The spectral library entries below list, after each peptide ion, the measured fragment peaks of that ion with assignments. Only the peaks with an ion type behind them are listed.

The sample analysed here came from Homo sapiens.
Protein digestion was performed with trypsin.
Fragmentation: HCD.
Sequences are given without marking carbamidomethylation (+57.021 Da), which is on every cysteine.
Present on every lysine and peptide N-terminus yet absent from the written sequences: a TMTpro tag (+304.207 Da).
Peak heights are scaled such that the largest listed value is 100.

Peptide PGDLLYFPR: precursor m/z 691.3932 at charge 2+
'112.0868' '5' <R-NH3 immonium>;
'120.0807' '31' <F immonium>;
'136.0754' '39' <Y immonium>;
'158.0923' '7' <y1-NH3>;
'175.1188' '21' <y1>;
'255.1449' '35' <y2-NH3>;
'272.1716' '26' <y2>;
'305.2152' '14' <whole tag>;
'402.2132' '11' <y3-NH3>;
'419.2391' '11' <y3>;
'574.3170' '35' <b3>;
'582.3028' '10' <y4>;
'687.4006' '33' <b4>;
'695.3872' '8' <y5>;
'800.4843' '38' <b5>;
'808.4698' '100' <y6>;
'906.4711' '4' <y7-NH3>;
'923.4965' '6' <y7>;
'963.5461' '18' <b6>;
'980.5179' '6' <y8>;
'1110.6163' '5' <b7>
Est. probability: 99%